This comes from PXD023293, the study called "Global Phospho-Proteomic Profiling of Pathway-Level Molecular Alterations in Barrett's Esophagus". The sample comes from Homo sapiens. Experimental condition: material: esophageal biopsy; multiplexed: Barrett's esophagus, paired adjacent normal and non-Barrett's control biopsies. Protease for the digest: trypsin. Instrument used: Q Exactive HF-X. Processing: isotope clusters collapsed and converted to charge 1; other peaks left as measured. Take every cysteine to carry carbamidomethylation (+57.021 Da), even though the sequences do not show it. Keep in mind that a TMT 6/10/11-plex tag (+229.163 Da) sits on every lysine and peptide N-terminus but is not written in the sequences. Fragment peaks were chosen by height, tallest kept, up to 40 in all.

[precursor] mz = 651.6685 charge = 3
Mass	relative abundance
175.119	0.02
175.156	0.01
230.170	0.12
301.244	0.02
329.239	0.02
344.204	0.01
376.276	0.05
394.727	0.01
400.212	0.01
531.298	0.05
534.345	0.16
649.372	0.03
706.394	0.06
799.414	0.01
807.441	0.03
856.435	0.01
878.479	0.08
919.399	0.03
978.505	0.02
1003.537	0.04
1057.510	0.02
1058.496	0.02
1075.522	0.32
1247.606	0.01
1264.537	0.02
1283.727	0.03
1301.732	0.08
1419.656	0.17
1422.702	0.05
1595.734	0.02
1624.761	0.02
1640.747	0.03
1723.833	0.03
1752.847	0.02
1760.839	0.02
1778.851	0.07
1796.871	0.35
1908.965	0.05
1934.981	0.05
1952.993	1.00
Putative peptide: VSDREGSDATGDGTK
Confidence: 99%
Modified residues: only the fixed ones
Share of listed intensity explained: 72%
Bond coverage: 9 of 14
Protein: Asparagine--tRNA ligase, cytoplasmic (NARS1, O43776)
Neutral mass: 1951.984 Da
Specificity: one end was not made by the enzyme
Residues the ladder does not order: S2-D3, E5-D8, G13-T14
Explained peaks: 376.28 is y1 | 534.35 is y3 | 649.37 is y4 | 706.39 is y5 | 807.44 is y6 | 878.48 is y7 | 1422.70 is y12 | 1624.76 is y14 | 329.24 is b1 | 531.30 is b3 | 344.20 is b4 2+ | 1075.52 is b8 | 1247.61 is b10 | 1419.66 is b12 | 799.41 is b5-NH3 | 400.21 is b5-NH3 2+ | 856.44 is b6-NH3 | 1057.51 is b8-H2O | 1058.50 is b8-NH3 | 301.24 is a1 | 1952.99 is p | 230.17 is whole tag